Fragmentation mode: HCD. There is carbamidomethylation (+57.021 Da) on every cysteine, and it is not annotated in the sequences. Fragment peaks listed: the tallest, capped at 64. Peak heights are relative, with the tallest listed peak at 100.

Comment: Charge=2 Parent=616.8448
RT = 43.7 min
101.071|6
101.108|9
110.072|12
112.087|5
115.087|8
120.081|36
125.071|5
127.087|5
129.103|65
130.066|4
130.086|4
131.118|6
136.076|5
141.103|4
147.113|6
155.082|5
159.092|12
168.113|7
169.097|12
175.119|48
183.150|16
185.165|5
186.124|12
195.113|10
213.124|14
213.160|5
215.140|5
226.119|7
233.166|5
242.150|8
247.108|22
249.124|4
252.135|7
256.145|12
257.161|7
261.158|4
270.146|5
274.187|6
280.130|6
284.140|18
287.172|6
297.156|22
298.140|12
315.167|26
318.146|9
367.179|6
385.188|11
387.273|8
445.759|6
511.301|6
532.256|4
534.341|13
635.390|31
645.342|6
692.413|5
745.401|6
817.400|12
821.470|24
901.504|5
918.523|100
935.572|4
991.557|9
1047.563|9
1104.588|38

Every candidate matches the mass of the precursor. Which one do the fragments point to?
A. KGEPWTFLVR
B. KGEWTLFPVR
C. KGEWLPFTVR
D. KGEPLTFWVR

Select A (KGEPWTFLVR). For the b and y ions, the match counts are 11 for A, 7 for B, 7 for C and 8 for D.

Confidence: 99%
Assignments:
y(1) 175.119
y(2) 274.187
y(3) 387.273
y(4) 534.341
y(5) 635.390
y(6) 821.470
y(7) 918.523
y(8) 1047.563
y(9) 1104.588
b(2) 186.124
b(3) 315.167
y(2)-NH3 257.161
b(2)-H2O 168.113
b(2)-NH3 169.097
b(3)-H2O 297.156
b(3)-NH3 298.140
a(1) 101.108
a(3) 287.172
internal LV-CO 185.165
internal LV 213.160
internal FL-CO 233.166
internal TF 249.124
internal PW-CO 256.145
internal FL 261.158
internal PW 284.140
internal PWT-H2O 367.179
internal PWT 385.188
internal PWTF 532.256
internal PWTFL 645.342
imm(R-NH3) 112.087
imm(F) 120.081
imm(W) 159.092